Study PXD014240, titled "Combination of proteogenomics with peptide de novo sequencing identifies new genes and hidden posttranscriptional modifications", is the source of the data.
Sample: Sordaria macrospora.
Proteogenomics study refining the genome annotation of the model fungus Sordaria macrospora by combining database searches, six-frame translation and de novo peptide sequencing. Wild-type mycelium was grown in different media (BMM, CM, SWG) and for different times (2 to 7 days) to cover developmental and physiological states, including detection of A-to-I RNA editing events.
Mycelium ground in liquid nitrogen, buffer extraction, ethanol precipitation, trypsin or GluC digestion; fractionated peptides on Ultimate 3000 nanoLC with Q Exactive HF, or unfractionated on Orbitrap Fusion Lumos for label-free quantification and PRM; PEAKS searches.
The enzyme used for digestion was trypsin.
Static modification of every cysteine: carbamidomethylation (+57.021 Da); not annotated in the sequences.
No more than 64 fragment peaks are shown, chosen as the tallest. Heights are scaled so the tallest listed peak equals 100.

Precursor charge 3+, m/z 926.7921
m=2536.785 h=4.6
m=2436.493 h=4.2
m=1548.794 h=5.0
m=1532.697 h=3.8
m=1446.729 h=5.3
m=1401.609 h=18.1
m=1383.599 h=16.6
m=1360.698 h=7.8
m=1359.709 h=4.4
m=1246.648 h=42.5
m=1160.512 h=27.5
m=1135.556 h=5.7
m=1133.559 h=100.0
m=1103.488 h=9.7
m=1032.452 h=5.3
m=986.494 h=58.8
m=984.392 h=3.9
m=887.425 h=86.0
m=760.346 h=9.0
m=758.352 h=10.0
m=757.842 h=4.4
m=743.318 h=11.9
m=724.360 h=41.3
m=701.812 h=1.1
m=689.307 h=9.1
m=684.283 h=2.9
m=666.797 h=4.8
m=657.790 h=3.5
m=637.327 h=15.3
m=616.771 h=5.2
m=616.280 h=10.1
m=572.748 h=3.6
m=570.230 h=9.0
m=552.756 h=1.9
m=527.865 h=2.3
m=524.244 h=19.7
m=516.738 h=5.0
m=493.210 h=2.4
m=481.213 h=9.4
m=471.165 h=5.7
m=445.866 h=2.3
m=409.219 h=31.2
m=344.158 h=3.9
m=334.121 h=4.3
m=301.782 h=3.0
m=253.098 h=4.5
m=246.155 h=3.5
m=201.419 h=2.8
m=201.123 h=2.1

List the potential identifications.
* WM(ox)AGNLASGGAAGATSLLFVYSLDYAR | 99%

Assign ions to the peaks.
201.123: internal-SL | 246.155: y2 | 334.121: b2 | 409.219: y3 | 524.244: y4 | 637.327: y5 | 689.307: b6 | 724.360: y6 | 743.318: b7-NH3 | 760.346: b7 | 887.425: y7 | 986.494: y8 | 1032.452: b11 | 1103.488: b12 | 1133.559: y9 | 1160.512: b13 | 1246.648: y10 | 1359.709: y11 | 1401.609: b16-H2O | 1532.697: b17